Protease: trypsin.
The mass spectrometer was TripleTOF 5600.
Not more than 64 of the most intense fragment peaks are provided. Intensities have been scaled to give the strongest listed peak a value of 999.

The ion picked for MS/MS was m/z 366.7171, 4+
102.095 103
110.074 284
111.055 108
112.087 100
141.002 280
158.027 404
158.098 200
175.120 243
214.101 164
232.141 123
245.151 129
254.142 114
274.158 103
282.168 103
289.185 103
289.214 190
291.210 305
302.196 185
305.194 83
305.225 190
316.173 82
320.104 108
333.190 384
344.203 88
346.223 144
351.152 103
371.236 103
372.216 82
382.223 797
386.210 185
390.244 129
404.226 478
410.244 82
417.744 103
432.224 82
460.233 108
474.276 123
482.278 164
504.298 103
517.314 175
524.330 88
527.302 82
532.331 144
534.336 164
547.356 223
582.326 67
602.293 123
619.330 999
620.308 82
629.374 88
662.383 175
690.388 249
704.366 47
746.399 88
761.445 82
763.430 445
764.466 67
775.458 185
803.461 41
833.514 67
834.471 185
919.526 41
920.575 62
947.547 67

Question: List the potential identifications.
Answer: [+144.1021]-HLRPDAIIATGR
Est. probability: 99%

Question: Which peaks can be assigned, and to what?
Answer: immonium H = 110.074; immonium R-17 = 112.087; y1 = 175.120; y2 = 232.141; b1 = 282.168; y3 = 333.190; b5^2 = 382.223; y4-18 = 386.210; y4 = 404.226; b6^2 = 417.744; b7^2 = 474.276; y5 = 517.314; b3-17 = 534.336; b5-17 = 746.399; b5 = 763.430; b6 = 834.471; b7 = 947.547